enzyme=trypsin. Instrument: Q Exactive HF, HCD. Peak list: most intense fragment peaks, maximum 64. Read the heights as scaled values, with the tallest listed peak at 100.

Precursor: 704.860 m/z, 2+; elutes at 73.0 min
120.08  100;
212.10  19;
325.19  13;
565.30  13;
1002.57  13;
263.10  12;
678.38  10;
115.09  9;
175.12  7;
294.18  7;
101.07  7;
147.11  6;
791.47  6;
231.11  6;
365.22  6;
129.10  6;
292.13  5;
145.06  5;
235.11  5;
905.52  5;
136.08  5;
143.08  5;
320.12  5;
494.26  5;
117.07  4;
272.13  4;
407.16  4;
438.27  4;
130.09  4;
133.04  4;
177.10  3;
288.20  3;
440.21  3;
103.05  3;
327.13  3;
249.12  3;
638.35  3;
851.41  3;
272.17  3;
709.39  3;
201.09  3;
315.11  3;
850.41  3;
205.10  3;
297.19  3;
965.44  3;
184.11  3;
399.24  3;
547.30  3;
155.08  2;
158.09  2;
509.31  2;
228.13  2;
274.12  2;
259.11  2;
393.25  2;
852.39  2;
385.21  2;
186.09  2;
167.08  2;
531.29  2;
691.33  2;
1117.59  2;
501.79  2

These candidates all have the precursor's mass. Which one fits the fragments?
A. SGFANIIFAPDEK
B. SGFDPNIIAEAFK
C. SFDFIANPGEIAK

B, i.e. SGFDPNIIAEAFK. The b and y ions that match come to 4 for A, 14 for B and 2 for C.

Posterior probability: 99%
Marked peaks: a2 = 117.07, imm. F = 120.08, y1-H2O = 129.10, y1-NH3 = 130.09, b2 = 145.06, y1 = 147.11, GF-CO internal = 177.10, PN-CO internal = 184.11, AE internal = 201.09, GF internal = 205.10, PN internal = 212.10, NI internal = 228.13, FD-CO internal = 235.11, FD internal = 263.10, AEA internal = 272.13, b3-H2O = 274.12, b3 = 292.13, y2 = 294.18, GFD internal = 320.12, PNI internal = 325.19, DPN internal = 327.13, y3 = 365.22, IAEA internal = 385.21, b4 = 407.16, PNII internal = 438.27, DPNI internal = 440.21, y4 = 494.26, y9++ = 501.79, PNIIA internal = 509.31, y5 = 565.30, PNIIAE internal = 638.35, y6 = 678.38, y7 = 791.47, y8 = 905.52, y9 = 1002.57, y10 = 1117.59